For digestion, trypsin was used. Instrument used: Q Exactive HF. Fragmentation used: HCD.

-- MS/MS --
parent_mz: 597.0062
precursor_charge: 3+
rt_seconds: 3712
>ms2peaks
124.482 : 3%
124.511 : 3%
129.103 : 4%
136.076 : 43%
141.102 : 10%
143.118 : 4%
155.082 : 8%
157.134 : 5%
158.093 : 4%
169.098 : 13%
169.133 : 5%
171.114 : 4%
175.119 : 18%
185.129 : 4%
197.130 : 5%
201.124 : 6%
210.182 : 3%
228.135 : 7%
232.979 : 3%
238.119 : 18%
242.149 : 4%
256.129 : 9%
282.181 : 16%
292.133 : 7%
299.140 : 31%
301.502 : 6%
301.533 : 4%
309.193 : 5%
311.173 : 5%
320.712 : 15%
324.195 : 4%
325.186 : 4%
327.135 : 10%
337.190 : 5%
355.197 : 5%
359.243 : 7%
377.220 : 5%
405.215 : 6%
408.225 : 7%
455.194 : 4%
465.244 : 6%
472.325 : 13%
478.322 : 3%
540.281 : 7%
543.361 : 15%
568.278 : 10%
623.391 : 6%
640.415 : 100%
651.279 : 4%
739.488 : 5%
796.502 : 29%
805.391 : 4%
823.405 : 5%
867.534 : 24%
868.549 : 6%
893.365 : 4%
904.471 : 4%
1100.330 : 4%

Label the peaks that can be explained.
175.12: y1, 359.24: y3, 472.33: y4, 543.36: y5, 640.42: y6, 320.71: y6++, 739.49: y7, 796.50: y8, 867.53: y9, 327.14: b2, 455.19: b4, 568.28: b5, 823.41: b8, 158.09: y1-NH3, 623.39: y6-NH3, 805.39: b8-H2O, 299.14: a2, 540.28: a5, 141.10: internal PA-CO, 143.12: internal GL-CO, 155.08: internal PG, 157.13: internal AL-CO, 169.10: internal PA, 169.13: internal VP-CO, 171.11: internal GL, 185.13: internal AL, 197.13: internal VP, 201.12: internal TV, 228.14: internal VAG, 238.12: internal PGT-H2O, 242.15: internal AGL, 256.13: internal PGT, 282.18: internal PAL, 292.13: internal YAG, 325.19: internal GLPG, 355.20: internal PGTV, 405.22: internal YAGL, 136.08: imm Y

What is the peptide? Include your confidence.
1. YYAGLPGTVAGVPALIAR - 99%

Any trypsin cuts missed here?
Zero missed sites.